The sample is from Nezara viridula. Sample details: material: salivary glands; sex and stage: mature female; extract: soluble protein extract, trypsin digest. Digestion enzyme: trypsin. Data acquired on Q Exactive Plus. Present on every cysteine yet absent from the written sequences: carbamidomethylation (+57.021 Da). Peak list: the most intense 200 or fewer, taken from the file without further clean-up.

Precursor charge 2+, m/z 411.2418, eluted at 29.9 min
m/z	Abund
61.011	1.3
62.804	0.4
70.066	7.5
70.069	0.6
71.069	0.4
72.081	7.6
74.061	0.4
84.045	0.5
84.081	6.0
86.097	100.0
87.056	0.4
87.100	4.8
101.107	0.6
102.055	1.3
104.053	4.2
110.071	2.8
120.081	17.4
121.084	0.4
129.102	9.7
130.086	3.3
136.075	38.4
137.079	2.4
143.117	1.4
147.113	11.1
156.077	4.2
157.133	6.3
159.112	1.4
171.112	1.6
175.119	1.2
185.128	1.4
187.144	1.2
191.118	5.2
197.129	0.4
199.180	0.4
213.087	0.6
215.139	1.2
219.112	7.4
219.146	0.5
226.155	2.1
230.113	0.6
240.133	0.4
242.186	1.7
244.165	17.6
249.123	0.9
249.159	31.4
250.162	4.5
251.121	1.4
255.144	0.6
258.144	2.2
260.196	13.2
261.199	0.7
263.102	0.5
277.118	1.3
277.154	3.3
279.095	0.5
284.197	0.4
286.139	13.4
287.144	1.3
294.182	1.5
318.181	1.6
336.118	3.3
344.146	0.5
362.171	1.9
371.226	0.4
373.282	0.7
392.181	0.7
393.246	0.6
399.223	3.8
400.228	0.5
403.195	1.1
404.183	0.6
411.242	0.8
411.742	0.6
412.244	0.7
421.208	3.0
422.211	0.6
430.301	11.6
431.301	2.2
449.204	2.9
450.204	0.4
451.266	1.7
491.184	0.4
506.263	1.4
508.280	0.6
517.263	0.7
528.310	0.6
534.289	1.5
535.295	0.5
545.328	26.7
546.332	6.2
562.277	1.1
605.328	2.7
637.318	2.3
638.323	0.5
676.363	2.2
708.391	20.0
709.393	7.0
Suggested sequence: LYDGLLK, probability 0.99
Modifications: none
Share of listed intensity explained: 72%
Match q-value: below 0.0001
Observed mass: 820.469 Da
Fragment matches:
immonium L/I: 86.097
immonium Y: 136.075
a2: 249.159
y5: 545.328
y6: 708.391
internal-DGL: 286.139
y2: 260.196
y4: 430.301
y1: 147.113
y1-H2O: 129.102
y6 isotope: 709.393
y5 isotope: 546.332
immonium K-NH3: 84.081
immonium L/I isotope: 87.100
a2 isotope: 250.162
internal-DGLL: 399.223
b2: 277.154
y1-NH3: 130.086
internal-YDG: 336.118
a4: 421.208
b4: 449.204
immonium Y isotope: 137.079
y4 isotope: 431.301
y2-H2O: 242.186
internal-GL: 171.112
internal-GL-CO: 143.117
internal-DGL isotope: 287.144
p++: 411.242
y3: 373.282
b3: 392.181
y2 isotope: 261.199
p++ isotope: 411.742
immonium K: 101.107
a4 isotope: 422.211
internal-DGLL isotope: 400.228
internal-YD: 279.095
internal-GLL: 284.197
b4 isotope: 450.204